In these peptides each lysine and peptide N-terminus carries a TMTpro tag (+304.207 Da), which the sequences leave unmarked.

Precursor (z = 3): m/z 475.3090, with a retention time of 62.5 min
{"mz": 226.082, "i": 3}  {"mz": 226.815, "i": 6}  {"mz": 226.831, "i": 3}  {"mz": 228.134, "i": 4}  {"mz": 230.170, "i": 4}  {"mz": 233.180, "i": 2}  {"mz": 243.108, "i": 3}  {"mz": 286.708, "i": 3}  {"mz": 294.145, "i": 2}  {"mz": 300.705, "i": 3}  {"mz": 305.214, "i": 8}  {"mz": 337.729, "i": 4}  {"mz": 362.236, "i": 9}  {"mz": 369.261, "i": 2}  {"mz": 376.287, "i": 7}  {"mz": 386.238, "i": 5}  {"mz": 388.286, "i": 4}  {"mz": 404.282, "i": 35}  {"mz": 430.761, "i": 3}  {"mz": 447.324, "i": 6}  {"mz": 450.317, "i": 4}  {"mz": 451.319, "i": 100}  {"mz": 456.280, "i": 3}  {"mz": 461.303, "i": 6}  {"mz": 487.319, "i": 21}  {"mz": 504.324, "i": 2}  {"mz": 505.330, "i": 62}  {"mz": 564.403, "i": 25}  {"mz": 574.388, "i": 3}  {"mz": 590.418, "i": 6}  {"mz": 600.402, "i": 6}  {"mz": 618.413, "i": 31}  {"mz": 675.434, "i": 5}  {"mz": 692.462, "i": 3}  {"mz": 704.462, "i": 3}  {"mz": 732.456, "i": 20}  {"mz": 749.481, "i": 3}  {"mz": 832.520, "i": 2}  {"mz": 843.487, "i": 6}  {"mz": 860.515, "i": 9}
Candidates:
- VTLNQIK, very strong
Formula: C52[13C]14H116N12[15N]4O17; Precursor error: -0.3 ppm; Share of listed intensity explained: 82%; Bond coverage: 6 of 6; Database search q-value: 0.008; Source protein: Trigger factor (tig, Q6MH01); Protein's organism: Bdellovibrio bacteriovorus; Precursor neutral mass: 1422.905 Da; Residues whose order the peaks leave open: none
Assigned peaks: internal-LN (228.134); internal-NQ (243.108); cleaved tag (305.214); a1 (376.287); b1 (404.282); y1 (451.319); b2-H2O (487.319); b2 (505.330); y2 (564.403); a3 (590.418); b3-H2O (600.402); b3 (618.413); y3-NH3 (675.434); y3 (692.462); a4 (704.462); b4 (732.456); a5 (832.520); b5-NH3 (843.487); b5 (860.515)

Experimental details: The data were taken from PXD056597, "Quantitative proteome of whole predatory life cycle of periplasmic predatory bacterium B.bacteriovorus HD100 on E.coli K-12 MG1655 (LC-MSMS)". Sample origin: Bdellovibrio bacteriovorus HD100. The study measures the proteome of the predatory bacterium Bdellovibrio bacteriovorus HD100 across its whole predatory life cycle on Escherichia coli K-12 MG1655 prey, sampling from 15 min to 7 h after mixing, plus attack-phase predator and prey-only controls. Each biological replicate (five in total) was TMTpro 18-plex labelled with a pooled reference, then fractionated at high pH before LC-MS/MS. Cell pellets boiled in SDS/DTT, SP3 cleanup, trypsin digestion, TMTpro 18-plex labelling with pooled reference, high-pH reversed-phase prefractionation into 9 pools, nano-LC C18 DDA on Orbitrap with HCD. Sample details: strain: HD100 and K-12 MG1655; material: cell pellet; genotype: wild type; medium: Ca/HEPES buffer. Proteins were cut into peptides with trypsin. Spectrometer: Orbitrap Fusion Lumos.